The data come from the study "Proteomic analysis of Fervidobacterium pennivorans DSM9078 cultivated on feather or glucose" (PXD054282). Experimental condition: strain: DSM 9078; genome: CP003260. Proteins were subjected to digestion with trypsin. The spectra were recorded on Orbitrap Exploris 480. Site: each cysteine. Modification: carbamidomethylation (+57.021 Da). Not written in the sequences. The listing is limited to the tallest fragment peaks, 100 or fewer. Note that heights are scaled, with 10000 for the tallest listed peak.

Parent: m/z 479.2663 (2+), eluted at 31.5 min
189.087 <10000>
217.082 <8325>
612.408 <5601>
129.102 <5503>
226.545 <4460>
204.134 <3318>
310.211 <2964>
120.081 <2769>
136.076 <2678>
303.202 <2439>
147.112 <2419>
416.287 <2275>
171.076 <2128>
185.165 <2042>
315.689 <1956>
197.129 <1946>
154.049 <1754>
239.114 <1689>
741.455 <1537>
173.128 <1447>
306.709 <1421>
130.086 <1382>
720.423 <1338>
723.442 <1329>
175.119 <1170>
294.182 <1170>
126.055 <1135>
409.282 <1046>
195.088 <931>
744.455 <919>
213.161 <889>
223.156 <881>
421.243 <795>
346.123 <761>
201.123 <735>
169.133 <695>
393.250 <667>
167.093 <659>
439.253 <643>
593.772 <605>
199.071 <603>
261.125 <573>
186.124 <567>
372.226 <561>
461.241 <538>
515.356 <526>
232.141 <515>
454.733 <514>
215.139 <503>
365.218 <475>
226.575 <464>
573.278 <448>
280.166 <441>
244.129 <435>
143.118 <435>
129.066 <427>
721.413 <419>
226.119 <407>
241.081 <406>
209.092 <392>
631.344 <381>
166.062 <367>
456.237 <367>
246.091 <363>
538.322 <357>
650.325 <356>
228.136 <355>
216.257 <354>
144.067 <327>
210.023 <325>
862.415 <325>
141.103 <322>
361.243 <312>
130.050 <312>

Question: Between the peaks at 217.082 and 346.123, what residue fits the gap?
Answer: The gap amounts to 129.041; the matching residue is glutamate (E) at residue mass 129.043.

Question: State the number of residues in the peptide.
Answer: It has 9 residues.

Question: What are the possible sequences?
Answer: {"SEEPVLVGK": "near certain"}

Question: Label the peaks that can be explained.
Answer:
147.11	y1
204.13	y2
303.20	y3
416.29	y4
515.36	y5
612.41	y6
306.71	y6++
741.46	y7
217.08	b2
346.12	b3
129.10	y1-H2O
130.09	y1-NH3
186.12	y2-H2O
723.44	y7-H2O
199.07	b2-H2O
189.09	a2
169.13	int PV-CO
185.17	int VL-CO
197.13	int PV
213.16	int VL
310.21	int PVL
409.28	int PVLV
439.25	int EPVL

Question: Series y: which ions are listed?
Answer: y1, y2, y3, y4, y5, y6 and y7.